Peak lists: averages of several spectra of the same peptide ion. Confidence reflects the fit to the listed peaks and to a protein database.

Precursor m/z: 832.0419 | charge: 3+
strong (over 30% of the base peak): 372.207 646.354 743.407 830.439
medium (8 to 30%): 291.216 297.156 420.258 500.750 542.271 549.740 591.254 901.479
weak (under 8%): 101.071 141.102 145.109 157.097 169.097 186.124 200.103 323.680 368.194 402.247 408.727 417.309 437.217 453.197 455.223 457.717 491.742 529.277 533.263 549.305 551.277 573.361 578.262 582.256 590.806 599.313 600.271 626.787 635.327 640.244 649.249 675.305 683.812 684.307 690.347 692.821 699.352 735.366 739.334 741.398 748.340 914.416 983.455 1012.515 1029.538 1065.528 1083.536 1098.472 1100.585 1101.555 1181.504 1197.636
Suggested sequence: [+144.1021]-K[+144.1021]SS[+79.9663]QDS[+79.9663]DTPAQASPPEEK[+144.1021] (leaning, 65%); [+144.1021]-K[+144.1021]S[+79.9663]SQDS[+79.9663]DTPAQASPPEEK[+144.1021] (doubtful, 30%)
These differ only in where the modification sits.
Peaks accounted for under the best match: y1 +K[+144.1021] 291.216, y2 +E 420.258, y3 +E 549.305, y4 +P 646.354, y4²⁺ 323.680, y5 +P 743.407, y5²⁺ 372.207, y6 +S 830.439, y7 +A 901.479, y8 +Q 1029.538, y9 +A 1100.585, y10 +P 1197.636, y10²⁺ 599.313, b1 +[+144.1021]-K[+144.1021] 417.309, b5 914.416, b5²⁺ 457.717, b8²⁺ +S[+79.9663]DT 649.249, y2-H2O 402.247, y8-NH3 1012.515, y9-NH3 1083.536, y9-NH3²⁺ 542.271, y10-NH3²⁺ 590.806, b3-H3PO4 573.361, b5-H3PO4²⁺ 408.727, b6-H3PO4 983.455, b7-H3PO4 1098.472, b7-H3PO4²⁺ 549.740, b8-H3PO4²⁺ 600.271, b8-H2O²⁺ 640.244, b10-H3PO4²⁺ 684.307, b11-H3PO4²⁺ 748.340, internal-PA-CO 141.102, internal-PA 169.097, internal-AQ 200.103, internal-PAQ 297.156, internal-PAQA 368.194, internal-PPEE 453.197, internal-PAQAS 455.223, imm(Q) 101.071, tag ion 145.109

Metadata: Sample source (organism): Mus musculus. Method used for fragmentation: HCD.